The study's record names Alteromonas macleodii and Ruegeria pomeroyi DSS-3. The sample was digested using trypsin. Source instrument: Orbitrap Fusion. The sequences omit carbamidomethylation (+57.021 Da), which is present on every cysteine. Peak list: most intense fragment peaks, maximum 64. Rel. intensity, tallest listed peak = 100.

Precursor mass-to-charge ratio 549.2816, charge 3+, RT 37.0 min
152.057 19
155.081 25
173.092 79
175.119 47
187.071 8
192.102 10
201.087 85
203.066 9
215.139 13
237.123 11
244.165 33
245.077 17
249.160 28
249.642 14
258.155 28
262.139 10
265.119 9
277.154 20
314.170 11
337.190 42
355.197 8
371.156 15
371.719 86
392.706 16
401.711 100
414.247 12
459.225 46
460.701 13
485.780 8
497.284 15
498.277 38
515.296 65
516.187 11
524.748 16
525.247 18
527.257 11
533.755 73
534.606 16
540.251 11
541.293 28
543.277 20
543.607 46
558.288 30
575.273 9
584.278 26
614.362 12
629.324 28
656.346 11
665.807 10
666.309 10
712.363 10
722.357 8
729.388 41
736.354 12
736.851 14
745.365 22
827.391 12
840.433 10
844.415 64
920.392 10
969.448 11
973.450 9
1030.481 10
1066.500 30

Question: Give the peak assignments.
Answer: 175.119 = y1, 337.190 = y6²⁺, 401.711 = y7²⁺, 459.225 = y8²⁺, 745.365 = y14²⁺, 414.247 = b4, 515.296 = b5, 614.362 = b6, 729.388 = b7, 844.415 = b8, 973.450 = b9, 1030.481 = b10, 736.354 = b14²⁺, 498.277 = y4-NH3, 249.642 = y4-NH3²⁺, 656.346 = y6-NH3, 392.706 = y7-H2O²⁺, 736.851 = y14-NH3²⁺, 497.284 = b5-H2O, 712.363 = b7-NH3, 827.391 = b8-NH3, 543.277 = precursor-H2O³⁺, 543.607 = precursor-NH3³⁺, 187.071 = internal EG, 215.139 = internal IT, 245.077 = internal DE

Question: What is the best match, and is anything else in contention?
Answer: RGSITVDDEGTPSRR (prob. 99%)

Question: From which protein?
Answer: TldD/PmbA family protein (SPO3077, Q5LNX6, Ruegeria pomeroyi), residues 297 to 311.